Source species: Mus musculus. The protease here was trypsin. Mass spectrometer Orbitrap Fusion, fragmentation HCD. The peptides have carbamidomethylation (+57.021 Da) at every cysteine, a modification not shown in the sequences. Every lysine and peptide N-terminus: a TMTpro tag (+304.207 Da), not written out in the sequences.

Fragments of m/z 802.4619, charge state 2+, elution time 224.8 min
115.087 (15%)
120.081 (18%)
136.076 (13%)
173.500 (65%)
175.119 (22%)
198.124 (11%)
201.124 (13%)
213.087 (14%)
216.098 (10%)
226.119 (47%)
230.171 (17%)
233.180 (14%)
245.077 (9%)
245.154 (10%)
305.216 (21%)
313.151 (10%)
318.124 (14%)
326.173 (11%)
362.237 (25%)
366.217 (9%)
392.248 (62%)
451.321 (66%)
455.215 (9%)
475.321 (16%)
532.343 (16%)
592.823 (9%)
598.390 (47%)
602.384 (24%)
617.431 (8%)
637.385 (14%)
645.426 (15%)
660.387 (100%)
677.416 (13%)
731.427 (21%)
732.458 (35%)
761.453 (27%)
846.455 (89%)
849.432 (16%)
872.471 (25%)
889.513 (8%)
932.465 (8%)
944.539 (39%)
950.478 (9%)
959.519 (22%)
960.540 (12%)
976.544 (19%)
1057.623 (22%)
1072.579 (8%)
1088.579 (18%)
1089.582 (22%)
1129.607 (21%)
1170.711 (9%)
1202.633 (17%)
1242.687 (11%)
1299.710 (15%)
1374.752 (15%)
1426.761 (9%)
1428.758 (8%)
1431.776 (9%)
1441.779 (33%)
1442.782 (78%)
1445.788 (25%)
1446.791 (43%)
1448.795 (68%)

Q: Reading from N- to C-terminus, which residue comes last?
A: Residue: arginine (R).

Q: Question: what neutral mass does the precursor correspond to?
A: With 1.00728 as the proton mass, (m/z − 1.00728) × 2 = 1602.909 Da.

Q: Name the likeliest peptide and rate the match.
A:
1) GLGLSPDLIVCR: confident

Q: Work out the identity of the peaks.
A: 175.119 -> y(1), 660.387 -> y(5), 872.471 -> y(7), 1072.579 -> y(9), 1129.607 -> y(10), 1242.687 -> y(11), 362.237 -> b(1), 475.321 -> b(2), 532.343 -> b(3), 645.426 -> b(4), 732.458 -> b(5), 944.539 -> b(7), 1057.623 -> b(8), 1170.711 -> b(9), 318.124 -> y(2)-17, 617.431 -> a(4), 326.173 -> internal PDL, 305.216 -> intact tag